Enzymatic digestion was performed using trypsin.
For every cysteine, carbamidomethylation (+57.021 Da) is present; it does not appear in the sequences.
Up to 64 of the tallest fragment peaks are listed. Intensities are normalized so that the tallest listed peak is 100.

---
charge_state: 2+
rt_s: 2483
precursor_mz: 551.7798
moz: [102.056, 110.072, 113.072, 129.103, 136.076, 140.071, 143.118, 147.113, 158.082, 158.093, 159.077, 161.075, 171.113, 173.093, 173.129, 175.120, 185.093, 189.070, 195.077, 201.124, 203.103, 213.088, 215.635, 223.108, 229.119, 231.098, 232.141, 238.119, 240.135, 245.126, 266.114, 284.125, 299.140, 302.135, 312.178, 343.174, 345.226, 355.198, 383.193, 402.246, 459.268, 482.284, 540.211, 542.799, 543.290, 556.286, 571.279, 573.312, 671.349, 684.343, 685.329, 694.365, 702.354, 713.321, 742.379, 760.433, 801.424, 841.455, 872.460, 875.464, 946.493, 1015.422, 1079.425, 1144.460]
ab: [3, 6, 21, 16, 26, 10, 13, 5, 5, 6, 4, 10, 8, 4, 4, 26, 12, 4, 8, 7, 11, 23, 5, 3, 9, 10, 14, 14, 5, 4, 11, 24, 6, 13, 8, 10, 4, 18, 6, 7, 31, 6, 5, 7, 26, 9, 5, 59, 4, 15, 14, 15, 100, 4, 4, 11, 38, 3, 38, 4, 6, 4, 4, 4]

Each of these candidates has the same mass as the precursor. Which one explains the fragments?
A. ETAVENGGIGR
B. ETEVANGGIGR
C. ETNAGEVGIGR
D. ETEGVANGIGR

Choice A, ETAVENGGIGR. Looking at matched b and y ions, we get 11 for A, 8 for B, 6 for C and 6 for D.

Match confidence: high
Annotation: 175.120: y1 | 232.141: y2 | 345.226: y3 | 402.246: y4 | 459.268: y5 | 573.312: y6 | 702.354: y7 | 801.424: y8 | 872.460: y9 | 231.098: b2 | 302.135: b3 | 158.093: y1-NH3 | 556.286: y6-NH3 | 684.343: y7-H2O | 685.329: y7-NH3 | 213.088: b2-H2O | 284.125: b3-H2O | 383.193: b4-H2O | 102.056: a1 | 203.103: a2 | 143.118: int(AV-CO) | 171.113: int(AV) | 173.093: int(TA) | 201.124: int(VE-CO) | 229.119: int(VE)